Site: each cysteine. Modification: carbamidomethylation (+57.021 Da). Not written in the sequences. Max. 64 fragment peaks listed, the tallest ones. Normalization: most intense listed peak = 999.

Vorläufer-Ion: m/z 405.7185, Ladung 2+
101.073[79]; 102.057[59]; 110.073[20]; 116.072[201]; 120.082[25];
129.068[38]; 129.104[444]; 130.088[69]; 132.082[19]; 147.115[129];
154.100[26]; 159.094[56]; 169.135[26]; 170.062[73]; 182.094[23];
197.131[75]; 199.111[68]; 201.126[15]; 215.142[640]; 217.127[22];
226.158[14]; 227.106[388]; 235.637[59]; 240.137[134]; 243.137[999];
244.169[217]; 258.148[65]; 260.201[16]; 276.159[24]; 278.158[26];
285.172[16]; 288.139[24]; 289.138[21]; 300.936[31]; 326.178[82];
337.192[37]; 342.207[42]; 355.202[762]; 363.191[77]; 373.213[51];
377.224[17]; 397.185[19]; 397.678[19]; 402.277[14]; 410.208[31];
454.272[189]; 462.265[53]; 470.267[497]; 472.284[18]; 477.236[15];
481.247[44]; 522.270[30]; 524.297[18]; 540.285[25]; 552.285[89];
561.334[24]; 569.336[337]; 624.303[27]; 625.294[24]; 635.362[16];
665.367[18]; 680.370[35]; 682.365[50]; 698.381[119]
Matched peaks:
  101.073 a2
  120.082 imm. F
  129.068 b2
  129.104 y1-H2O
  130.088 y1-NH3
  147.115 y1
  278.158 y2
  377.224 y3
  524.297 y4
  682.365 y6
Call: GAGTFVMK - 90%
PTMs: none | Theoretical neutral mass: 809.4106 Da | Precursor mass error: +14.6 ppm | Intensity explained: 13% | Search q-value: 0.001 | Neutral mass: 809.422 Da | Stretches of unproven order: G1-A2, G3-T4
Further peaks fit a co-eluting peptide: IEVPEKP [z=2] - y1 116.072, b2 243.137, y2 244.169, b3 342.207, y3 373.213, y4 470.267, y5 569.336, y6 698.381

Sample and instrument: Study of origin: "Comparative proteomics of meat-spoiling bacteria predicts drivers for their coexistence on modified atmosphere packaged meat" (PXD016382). Recorded for this sample: material: bacterial cells; medium: meat simulation medium; time: exponential growth phase. Cleaved with trypsin. Acquisition details: instrument Q Exactive HF-X, fragmentation HCD.